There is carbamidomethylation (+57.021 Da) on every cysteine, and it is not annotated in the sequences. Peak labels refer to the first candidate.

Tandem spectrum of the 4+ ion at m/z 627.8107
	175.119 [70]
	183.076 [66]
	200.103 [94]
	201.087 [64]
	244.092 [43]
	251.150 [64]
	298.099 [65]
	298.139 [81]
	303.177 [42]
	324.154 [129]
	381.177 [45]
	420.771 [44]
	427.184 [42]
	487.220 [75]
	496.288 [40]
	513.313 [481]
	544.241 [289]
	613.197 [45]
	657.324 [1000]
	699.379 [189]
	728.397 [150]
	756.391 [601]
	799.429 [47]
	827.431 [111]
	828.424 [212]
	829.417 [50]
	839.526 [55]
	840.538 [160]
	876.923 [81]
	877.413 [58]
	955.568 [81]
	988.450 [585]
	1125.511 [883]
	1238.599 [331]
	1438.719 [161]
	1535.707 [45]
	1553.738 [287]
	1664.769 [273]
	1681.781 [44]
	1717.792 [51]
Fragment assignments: 175.119 (y1 +R) | 303.177 (y2 +Q) | 513.313 (y4 +PI) | 699.379 (y6 +GE) | 828.424 (y7 +E) | 988.450 (y8 +C) | 1125.511 (y9 +H) | 1238.599 (y10 +I) | 1438.719 (y12 +TV) | 1553.738 (y13 +D) | 1681.781 (y14 +Q) | 876.923 (y15(2+) +A) | 324.154 (b3 +PPE) | 487.220 (b4 +Y) | 544.241 (b5 +G) | 657.324 (b6 +I) | 756.391 (b7 +V) | 827.431 (b8 +A) | 496.288 (y4-17) | 1664.769 (y14-17) | 728.397 (a7) | 200.103 (int. AQ) | 244.092 (int. QD) | 251.150 (int. IH) | 298.099 (int. HC)
Putative peptide: PPEYGIVAQDTVIHCEGEPIQR (99%)
Modifications: only the fixed ones
Chemical formula: C109H170N30O36S
Theoretical neutral mass: 2507.2115 Da
Error: +0.9 ppm
Cleavages seen: 16 of 21
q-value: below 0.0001
Protein match: CDC48 protein (SMACR_00109, A0A8S8ZNS3)
Protein's organism: Sordaria macrospora
Observed mass: 2507.214 Da
Cleavage: one end was not made by the enzyme

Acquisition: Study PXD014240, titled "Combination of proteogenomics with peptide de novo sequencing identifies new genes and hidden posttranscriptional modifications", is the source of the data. Taxon: Sordaria macrospora. Digestion: trypsin.